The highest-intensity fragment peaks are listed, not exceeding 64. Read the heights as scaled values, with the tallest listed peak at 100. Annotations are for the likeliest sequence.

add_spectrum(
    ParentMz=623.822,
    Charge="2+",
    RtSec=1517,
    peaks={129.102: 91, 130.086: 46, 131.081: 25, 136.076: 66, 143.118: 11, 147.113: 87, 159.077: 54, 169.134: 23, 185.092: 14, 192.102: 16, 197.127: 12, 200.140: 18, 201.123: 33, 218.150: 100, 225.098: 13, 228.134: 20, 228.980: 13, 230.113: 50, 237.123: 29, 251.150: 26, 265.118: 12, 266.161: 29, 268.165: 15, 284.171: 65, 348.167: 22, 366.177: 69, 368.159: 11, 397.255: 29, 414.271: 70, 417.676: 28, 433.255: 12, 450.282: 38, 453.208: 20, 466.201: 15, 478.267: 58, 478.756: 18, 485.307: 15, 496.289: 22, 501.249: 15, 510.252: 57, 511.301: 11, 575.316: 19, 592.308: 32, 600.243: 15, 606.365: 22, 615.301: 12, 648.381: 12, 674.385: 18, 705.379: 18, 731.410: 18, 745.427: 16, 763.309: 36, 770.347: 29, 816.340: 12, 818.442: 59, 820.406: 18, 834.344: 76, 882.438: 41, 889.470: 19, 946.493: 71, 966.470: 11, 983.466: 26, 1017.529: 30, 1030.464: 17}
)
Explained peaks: 131.081 a(2); 159.077 b(2); 230.113 b(3); 575.316 y(5); 615.301 parent-NH3++; 674.385 y(6); 745.427 y(7); 889.470 y(9); 946.493 y(10); 1017.529 y(11)
Best candidate: SAAAGGSAVIEASR - secure, 99%
Modified residues: none | Molecular formula: C50H87N17O20 | Theoretical neutral mass: 1245.6313 Da | Share of listed intensity explained: 16% | Bonds covered: 7 of 13 | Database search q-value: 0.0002 | Observed mass: 1245.629 Da | Residues the ladder does not order: S1-A2, G6-S7, I10-R14
Likely co-fragmented peptide: DLHSM[+15.9949]YAPVAK [z=2] - 147.113 y(1); 218.150 y(2); 366.177 b(3); 414.271 y(4); 453.208 b(4); 485.307 y(5); 600.243 b(5); 763.309 b(6); 834.344 b(7); 882.438 y(8); 1030.464 b(9)

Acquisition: Conditions of this sample: organism: Metallosphaera javensis; material: whole cells; treatment: none (host monoculture). Proteins were proteolysed with trypsin. These are HCD spectra acquired on Orbitrap Exploris 480.